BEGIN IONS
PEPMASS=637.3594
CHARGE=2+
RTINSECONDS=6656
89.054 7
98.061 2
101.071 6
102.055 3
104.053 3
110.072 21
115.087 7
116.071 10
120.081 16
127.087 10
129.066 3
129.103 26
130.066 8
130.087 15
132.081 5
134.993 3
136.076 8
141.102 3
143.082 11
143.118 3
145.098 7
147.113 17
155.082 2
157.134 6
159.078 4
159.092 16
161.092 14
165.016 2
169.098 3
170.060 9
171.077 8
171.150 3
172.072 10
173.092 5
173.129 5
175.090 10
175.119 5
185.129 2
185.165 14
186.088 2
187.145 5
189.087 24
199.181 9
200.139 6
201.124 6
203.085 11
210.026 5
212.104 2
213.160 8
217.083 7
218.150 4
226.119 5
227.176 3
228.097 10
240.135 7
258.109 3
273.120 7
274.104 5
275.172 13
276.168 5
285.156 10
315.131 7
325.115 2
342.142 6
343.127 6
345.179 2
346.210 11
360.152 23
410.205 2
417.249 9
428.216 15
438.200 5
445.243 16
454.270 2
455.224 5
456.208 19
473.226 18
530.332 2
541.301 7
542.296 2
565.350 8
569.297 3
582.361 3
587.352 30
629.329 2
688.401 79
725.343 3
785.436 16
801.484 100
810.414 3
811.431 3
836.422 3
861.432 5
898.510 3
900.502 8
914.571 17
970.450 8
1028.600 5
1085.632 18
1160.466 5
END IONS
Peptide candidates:
- STGNIITGLAAGAK (0.99)
Calculated mass: 1272.7038 Da
Backbone bonds with an ion: 12 of 13
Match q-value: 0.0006
Source protein: Carbamoyl-phosphate synthase [ammonia], mitochondrial (Cps1, Q8C196)
Protein positions: 294-307
Protein's organism: Mus musculus
Neutral mass: 1272.704 Da
Peptide ends: one end was not made by the enzyme
Order taken from the database: S1-T2
What each peak is:
y1 +K: 147.113
y2 +A: 218.150
y3 +G: 275.172
y4 +A: 346.210
y5 +A: 417.249
y6 +L: 530.332
y7 +G: 587.352
y8 +T: 688.401
y9 +I: 801.484
y10 +I: 914.571
y11 +N: 1028.600
y12 +G: 1085.632
b2 +ST: 189.087
b4 +GN: 360.152
y1-18: 129.103
y1-17: 130.087
y2-18: 200.139
y2-17: 201.124
b2-18: 171.077
b3-18: 228.097
b4-18: 342.142
b4-17: 343.127
b5-18: 455.224
b5-17: 456.208
b6-17: 569.297
a2: 161.092
int AG-28: 101.071
int AA-28: 115.087
int AG: 129.066
int AA: 143.082
int LA-28: 157.134
int TG: 159.078
int GN: 172.072
int LA: 185.129
int II-28: 199.181
int II: 227.176
int TGN: 273.120
int GNI: 285.156

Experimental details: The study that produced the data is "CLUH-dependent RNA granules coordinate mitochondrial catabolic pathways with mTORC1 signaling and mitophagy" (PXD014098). This one is from Mus musculus. Conditions of this sample: material: primary hepatocytes; genotype: liver-specific Cluh knockout. Proteolysis: trypsin. Note that the data were acquired on Q Exactive with HCD fragmentation.